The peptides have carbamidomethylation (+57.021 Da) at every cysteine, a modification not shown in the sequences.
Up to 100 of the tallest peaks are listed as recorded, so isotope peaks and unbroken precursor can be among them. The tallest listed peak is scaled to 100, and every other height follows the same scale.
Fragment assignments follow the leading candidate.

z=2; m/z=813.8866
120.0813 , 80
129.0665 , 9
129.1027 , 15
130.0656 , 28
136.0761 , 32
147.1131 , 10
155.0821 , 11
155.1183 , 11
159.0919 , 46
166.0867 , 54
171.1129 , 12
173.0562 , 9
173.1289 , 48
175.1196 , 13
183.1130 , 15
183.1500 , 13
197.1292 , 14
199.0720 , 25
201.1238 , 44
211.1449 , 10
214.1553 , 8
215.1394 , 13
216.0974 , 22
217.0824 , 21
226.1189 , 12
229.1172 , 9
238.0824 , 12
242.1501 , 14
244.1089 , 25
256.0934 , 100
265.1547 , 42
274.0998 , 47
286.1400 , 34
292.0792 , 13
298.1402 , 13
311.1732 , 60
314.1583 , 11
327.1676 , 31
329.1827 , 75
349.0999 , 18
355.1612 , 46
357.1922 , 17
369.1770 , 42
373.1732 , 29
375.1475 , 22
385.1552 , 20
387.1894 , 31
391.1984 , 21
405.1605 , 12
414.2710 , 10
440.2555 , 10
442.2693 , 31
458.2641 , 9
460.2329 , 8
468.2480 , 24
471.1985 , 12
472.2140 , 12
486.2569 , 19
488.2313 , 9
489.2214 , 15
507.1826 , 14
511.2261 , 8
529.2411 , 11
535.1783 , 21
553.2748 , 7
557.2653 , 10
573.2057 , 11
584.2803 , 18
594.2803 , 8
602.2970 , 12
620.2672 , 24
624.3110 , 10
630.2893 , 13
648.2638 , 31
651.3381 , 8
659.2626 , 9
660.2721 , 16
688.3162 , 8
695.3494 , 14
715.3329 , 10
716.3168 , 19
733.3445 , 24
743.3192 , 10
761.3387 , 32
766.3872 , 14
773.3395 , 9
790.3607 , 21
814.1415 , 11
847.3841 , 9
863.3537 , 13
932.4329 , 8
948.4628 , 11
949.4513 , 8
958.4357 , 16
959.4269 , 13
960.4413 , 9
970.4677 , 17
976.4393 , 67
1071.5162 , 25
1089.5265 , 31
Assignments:
* 166.0867 = y1 +F
* 265.1547 = y2 +V
* 651.3381 = y6
* 201.1238 = b2 +LS
* 329.1827 = b3 +Q
* 442.2693 = b4 +L
* 602.2970 = b5 +C
* 733.3445 = b6 +M
* 790.3607 = b7 +G
* 976.4393 = b8 +W
* 1089.5265 = b9 +L
* 183.1130 = b2-H2O
* 311.1732 = b3-H2O
* 715.3329 = b6-H2O
* 716.3168 = b6-NH3
* 773.3395 = b7-NH3
* 958.4357 = b8-H2O
* 1071.5162 = b9-H2O
* 173.1289 = a2
* 414.2710 = a4
* 286.1400 = int. LGD
* 349.0999 = int. CMG
* 357.1922 = int. GWL
* 373.1732 = int. GDTV
* 375.1475 = int. MGW
* 387.1894 = int. LGDT
* 405.1605 = int. LCM
* 488.2313 = int. MGWL
* 535.1783 = int. CMGW
* 120.0813 = immonium F
* 159.0919 = immonium W
Best candidate: LSQLCMGWLGDTVF
Match confidence: high
Modifications: only the fixed ones
Molecular formula: C73H111N17O21S2
Calculated monoisotopic mass: 1625.7582 Da
Share of listed intensity explained: 45%
Backbone bonds with an ion: 10 of 13
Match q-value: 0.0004
Source protein: Protein phosphatase PP2A regulatory subunit A (SMACR_01919, A0A8S8ZHQ9)
Protein positions: 442-455
Organism: Sordaria macrospora
Peptide ends: one end was not made by the enzyme
Stretches of unproven order: L1-S2, G10-T12

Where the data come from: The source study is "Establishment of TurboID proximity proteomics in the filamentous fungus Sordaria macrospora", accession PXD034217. Sampled organism(s): Sordaria macrospora. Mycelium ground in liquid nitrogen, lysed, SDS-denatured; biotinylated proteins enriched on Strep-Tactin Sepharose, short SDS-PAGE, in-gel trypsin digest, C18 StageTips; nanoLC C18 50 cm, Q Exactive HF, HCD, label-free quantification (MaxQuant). The sample: material: mycelium; medium: Sordaria Westergaard's medium with 50 nM biotin and 40 mg/L arginine; time: 4 days growth; treatment: biotin boost 10 µM, 30 min; extract: biotin affinity purification (Strep-Tactin). Digestion was done with trypsin. Source instrument: Q Exactive HF. Fragment m/z values are singly charged equivalents where a charge could be assigned, and as recorded otherwise.